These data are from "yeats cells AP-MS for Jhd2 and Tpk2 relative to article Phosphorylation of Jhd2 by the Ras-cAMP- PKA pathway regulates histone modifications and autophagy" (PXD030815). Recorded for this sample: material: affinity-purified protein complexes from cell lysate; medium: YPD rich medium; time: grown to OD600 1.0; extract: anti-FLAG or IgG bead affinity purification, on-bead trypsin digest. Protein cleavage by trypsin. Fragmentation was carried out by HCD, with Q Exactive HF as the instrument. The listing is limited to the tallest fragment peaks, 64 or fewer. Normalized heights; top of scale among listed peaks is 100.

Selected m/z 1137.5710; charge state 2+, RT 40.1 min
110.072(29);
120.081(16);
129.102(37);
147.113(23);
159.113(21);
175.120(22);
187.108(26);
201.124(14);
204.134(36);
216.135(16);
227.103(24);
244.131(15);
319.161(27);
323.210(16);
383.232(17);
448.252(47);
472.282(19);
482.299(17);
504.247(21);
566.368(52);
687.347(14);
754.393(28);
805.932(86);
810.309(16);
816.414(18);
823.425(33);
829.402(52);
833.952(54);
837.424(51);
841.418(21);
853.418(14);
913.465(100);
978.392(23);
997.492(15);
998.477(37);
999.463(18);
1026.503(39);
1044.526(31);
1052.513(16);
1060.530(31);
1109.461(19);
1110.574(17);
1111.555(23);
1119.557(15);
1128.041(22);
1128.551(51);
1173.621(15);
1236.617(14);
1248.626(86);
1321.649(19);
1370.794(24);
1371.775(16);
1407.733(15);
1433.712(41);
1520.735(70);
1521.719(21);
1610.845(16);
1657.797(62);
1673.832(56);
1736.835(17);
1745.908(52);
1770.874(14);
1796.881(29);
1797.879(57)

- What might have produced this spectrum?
  ADGFLIHSGQPVNDFIDTATR
Posterior probability: 90%

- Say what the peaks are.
  immonium H 110.072, immonium F 120.081, y1 175.120, y4 448.252, b5 504.247, b7 754.393, y7 823.425, y15 2+ 829.402, b8 841.418, b10 1026.503, y19 2+ 1044.526, y9 1052.513, p-H2O 2+ 1128.551, y11 1248.626, y13 1433.712, y14 1520.735, y15 1657.797, y16 1770.874